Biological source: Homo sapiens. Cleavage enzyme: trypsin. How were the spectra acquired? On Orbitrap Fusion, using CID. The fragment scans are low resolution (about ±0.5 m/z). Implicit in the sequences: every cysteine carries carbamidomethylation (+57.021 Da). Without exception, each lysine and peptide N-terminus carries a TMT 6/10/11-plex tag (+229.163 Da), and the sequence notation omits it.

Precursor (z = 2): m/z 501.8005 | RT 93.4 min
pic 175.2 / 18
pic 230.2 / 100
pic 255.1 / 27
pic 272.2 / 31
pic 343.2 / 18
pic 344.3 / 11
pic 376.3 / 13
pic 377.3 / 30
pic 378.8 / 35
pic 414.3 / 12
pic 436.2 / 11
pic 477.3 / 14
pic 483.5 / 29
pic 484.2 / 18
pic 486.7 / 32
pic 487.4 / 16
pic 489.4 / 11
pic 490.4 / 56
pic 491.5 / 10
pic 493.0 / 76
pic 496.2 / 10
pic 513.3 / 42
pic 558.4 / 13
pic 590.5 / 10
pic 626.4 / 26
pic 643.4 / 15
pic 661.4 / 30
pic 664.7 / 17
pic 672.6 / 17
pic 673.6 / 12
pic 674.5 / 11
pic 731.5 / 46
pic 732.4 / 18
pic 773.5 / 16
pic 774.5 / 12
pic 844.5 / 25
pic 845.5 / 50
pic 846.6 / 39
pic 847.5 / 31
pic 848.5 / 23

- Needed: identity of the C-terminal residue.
  Arginine (R).

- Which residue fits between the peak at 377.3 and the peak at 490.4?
  The match is leucine or isoleucine (L/I): gap 113.1, residue mass 113.1.

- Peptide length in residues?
  7 residues long.

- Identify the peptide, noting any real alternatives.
  * FLPGSPR (good)

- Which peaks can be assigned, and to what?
  175.2: y1
255.1: y2-17
272.2: y2
377.3: b1
490.4: b2
491.5: b2+i
493.0: prec-18^2
513.3: y5
626.4: y6
731.5: b5
732.4: b5+i

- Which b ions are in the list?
  b1, b2 and b5.

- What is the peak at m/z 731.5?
  m/z 731.5 is identified as b5, representing the first 5 residues (FLPGS), charge 1+.

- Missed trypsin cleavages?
  It has none.

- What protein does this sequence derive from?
  Inositol 1,4,5-trisphosphate receptor-interacting protein-like 2 (ITPRIPL2, Q3MIP1), residues 74 to 80.